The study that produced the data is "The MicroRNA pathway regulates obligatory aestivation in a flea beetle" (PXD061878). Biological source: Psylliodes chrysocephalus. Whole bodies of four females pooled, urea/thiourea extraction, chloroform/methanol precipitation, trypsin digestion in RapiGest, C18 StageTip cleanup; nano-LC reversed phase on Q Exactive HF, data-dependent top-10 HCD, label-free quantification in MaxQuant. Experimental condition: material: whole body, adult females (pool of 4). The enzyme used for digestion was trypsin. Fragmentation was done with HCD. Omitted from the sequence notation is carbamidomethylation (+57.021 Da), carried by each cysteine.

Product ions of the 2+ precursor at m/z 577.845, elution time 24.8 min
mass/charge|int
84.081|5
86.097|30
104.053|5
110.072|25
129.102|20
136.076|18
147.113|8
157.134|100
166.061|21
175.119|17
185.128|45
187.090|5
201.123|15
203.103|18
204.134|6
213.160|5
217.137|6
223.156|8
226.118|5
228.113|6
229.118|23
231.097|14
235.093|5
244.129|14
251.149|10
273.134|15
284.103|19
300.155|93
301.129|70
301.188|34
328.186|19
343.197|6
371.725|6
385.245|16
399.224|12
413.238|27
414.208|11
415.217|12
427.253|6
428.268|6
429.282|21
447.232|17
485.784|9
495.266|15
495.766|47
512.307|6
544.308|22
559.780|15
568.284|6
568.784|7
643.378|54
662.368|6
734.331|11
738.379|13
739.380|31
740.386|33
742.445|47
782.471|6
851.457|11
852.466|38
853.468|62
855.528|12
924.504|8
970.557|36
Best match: AIDLVVDKPGK
Confidence: 99%
Elemental formula: C52H91N13O16; Calculated mass: 1153.6707 Da; Bond coverage: 9 of 10; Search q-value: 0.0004; Species: Psylliodes chrysocephalus; Precursor neutral mass: 1153.675 Da; Order not shown by the fragments: A1-I2
Identified fragments: a2 157.134 | b3 300.155 | y6 643.378 | y7 742.445 | b2 185.128 | y9 970.557 | y3 301.188 | immonium L/I 86.097 | b4 413.238 | int ID 229.118 | y5 544.308 | y4 429.282 | y1-H2O 129.102 | int DLV 328.186 | a4 385.245 | int ID-CO 201.123 | int DK 244.129 | y8 855.528 | y9^2 485.784 | y1 147.113 | int DLVV 427.253 | b5 512.307 | int VDK 343.197 | y7^2 371.725 | y8^2 428.268 | y2 204.134 | immonium K-NH3 84.081 | int LV 213.160